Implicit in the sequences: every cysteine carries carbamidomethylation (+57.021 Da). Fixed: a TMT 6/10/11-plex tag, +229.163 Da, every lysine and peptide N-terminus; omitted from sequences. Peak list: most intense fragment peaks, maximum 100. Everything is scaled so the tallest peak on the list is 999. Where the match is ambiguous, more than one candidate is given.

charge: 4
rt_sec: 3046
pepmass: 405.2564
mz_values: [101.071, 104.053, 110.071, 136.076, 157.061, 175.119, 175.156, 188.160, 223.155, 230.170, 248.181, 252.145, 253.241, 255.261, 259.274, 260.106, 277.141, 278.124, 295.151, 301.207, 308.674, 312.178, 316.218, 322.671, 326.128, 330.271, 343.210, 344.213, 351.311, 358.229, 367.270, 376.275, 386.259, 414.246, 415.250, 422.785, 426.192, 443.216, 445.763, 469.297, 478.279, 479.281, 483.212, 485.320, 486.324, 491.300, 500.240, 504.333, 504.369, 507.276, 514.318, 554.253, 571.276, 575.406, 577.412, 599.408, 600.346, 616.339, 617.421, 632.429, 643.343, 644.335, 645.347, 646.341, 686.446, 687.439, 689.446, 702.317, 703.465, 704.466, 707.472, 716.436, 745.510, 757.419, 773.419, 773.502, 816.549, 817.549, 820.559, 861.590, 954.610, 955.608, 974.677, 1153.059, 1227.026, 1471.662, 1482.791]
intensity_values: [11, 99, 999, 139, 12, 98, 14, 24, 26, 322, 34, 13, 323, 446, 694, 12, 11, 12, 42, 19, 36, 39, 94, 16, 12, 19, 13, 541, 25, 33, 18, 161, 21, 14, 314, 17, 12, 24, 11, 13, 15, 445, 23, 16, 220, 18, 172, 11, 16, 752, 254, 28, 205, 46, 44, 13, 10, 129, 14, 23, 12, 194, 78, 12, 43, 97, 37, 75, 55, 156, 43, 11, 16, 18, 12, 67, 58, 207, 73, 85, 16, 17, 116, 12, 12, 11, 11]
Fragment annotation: y1 +K at 376.275, y2 2+ +K at 367.270, y3 +Q at 861.590, y4 +I at 974.677, b1 +N at 344.213, b2 +Y at 507.276, b3 +H at 644.335, b3 2+ at 322.671, b4 +I at 757.419, y3-NH3 2+ at 422.785, a1 at 316.218, a2 at 479.281, a3 at 616.339, int(QK) at 486.324, int(IQK) at 599.408, imm(Q) at 101.071, imm(H) at 110.071, imm(Y) at 136.076, tag ion at 230.170
Ranked matches:
1. NYHIQKK | 99%
PTMs: only the fixed ones; Molecular formula: C66[13C]12H127N16[15N]3O17; Calculated monoisotopic mass: 1616.9971 Da; Explained intensity: 49%; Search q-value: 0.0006; Protein: Large subunit ribosomal protein L37e (MGAL_10B070291, A0A8B6BGD5); Species: Mytilus galloprovincialis; Residues whose order the peaks leave open: none
Apparently also in the isolation window: AGGVMAGMHR (3+, m/z 405.88): y1 at 175.119, y2 at 312.178, b2 at 358.229, b3 at 415.250, y3 at 443.216, y4 at 500.240, b4 at 514.318, y5 at 571.276, y6 at 702.317, b7 at 773.419

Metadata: The biological material was derived from Mytilus galloprovincialis. Conditions of this sample: run type: fraction series; material: gills; mixed conditions: control, solvent control (acetone) and TDCPP 10 µg/L at 7 and 28 days; extract: high pH reversed-phase peptide fraction; fraction: fraction 7. Proteolysis was carried out with trypsin. The instrument used was LTQ Orbitrap Elite.